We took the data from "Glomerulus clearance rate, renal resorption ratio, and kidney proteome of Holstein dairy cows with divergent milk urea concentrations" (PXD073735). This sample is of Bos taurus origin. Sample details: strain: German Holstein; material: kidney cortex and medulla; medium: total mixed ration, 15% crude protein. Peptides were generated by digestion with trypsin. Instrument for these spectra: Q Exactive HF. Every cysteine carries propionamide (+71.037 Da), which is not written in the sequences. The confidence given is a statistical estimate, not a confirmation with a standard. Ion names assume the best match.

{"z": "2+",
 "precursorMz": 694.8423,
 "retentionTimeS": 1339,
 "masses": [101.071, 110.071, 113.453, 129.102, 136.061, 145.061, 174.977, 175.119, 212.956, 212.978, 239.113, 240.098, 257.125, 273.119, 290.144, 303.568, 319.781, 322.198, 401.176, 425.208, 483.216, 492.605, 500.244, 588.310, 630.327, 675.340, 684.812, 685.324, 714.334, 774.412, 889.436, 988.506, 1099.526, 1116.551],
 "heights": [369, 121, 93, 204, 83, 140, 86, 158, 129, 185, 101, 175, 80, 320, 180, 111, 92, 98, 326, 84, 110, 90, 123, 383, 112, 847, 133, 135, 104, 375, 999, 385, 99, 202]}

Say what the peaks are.
y1 +R (175.119), y5 (588.310), y6 +S (675.340), y7 +V (774.412), y8 +D (889.436), y9 +V (988.506), y10 +Q (1116.551), b2 +SG (145.061), b3 +Q (273.119), b4 +Q (401.176), b5 +V (500.244), b7 +DV (714.334), y10-NH3 (1099.526), b5-NH3 (483.216), internal-QQ (257.125), Q immonium (101.071)

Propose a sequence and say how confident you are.
* SGQQVDVSPTSQR | 0.99

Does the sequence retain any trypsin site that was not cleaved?
No missed cleavages.